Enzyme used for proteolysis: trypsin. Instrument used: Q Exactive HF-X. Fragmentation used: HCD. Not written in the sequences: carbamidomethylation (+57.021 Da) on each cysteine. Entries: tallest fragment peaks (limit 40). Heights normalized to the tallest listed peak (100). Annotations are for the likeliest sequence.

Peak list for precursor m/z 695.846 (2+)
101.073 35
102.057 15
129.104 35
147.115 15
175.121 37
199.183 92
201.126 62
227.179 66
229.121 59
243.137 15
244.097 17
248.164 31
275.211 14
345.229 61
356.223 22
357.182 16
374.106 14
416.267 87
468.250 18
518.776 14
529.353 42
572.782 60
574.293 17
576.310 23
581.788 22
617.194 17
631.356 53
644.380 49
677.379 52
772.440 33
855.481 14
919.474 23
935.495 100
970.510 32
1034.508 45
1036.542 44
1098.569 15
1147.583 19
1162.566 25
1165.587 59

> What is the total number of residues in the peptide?
Length: 12 residues.

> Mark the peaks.
175.121 = y1 | 345.229 = y3 | 416.267 = y4 | 529.353 = y5 | 644.380 = y6 | 772.440 = y7 | 919.474 = y8 | 1034.508 = y9 | 1162.566 = y10 | 581.788 = y10^2 | 229.121 = b2 | 357.182 = b3 | 855.481 = y8-CH4SO | 970.510 = y9-CH4SO | 1098.569 = y10-CH4SO | 572.782 = y10-H2O^2 | 201.126 = a2 | 244.097 = int. QD | 101.073 = imm Q | 102.057 = imm E

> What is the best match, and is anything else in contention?
VEQDM[Oxidation]QDIAGLR - 99%
Likely co-fragmented peptide: ILETPYVGEDKK, charge 2, m/z 696.38; its peaks: 147.115 = y1 | 227.179 = b2 | 275.211 = y2 | 356.223 = b3 | 576.310 = y5 | 935.495 = y8 | 1036.542 = y9 | 1165.587 = y10